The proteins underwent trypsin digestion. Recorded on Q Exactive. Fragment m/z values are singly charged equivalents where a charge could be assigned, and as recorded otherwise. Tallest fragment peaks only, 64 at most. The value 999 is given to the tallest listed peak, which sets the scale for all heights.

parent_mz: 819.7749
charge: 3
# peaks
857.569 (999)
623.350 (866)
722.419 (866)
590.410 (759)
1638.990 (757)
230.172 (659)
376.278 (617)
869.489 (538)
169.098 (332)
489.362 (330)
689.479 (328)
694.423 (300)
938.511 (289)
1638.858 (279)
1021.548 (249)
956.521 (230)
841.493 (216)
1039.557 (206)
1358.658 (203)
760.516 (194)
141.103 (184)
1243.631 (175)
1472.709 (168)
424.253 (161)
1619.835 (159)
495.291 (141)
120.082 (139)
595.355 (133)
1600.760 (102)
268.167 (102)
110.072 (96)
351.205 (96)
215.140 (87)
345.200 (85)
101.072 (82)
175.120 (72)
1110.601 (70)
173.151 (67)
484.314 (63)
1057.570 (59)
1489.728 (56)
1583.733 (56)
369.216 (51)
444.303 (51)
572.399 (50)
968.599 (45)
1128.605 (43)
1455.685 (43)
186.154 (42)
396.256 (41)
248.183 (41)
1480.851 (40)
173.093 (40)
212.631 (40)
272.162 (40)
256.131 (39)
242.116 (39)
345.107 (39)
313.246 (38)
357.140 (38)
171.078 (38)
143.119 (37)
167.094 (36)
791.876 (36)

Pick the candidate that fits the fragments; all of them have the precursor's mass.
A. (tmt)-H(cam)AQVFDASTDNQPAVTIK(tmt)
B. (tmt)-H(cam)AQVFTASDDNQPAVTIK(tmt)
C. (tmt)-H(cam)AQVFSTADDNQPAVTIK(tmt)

C, (tmt)-H(cam)AQVFSTADDNQPAVTIK(tmt). Totals of matched b and y ions: 16 for A, 17 for B and 19 for C.

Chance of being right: 0.90
Interpreted peaks:
101.072  immonium Q
110.072  immonium H
120.082  immonium F
141.103  PA-CO internal
169.098  PA internal
173.093  TA internal
212.631  b1^2+
215.140  TI internal
230.172  tag ion
268.167  PAV internal
272.162  AVT internal
345.107  DDN internal
369.216  PAVT internal
376.278  y1
396.256  a1
424.253  b1
484.314  y7-H2O^2+
489.362  y2
495.291  b2
572.399  y3-H2O
590.410  y3
595.355  a3
623.350  b3
689.479  y4
694.423  a4
722.419  b4
760.516  y5
791.876  b12-H2O^2+
841.493  a5
857.569  y6
869.489  b5
938.511  b6-H2O
956.521  b6
968.599  y7-NH3
1039.557  b7-H2O
1057.570  b7
1110.601  b8-H2O
1128.605  b8
1243.631  b9
1358.658  b10
1455.685  b11-NH3
1472.709  b11
1583.733  b12-NH3
1600.760  b12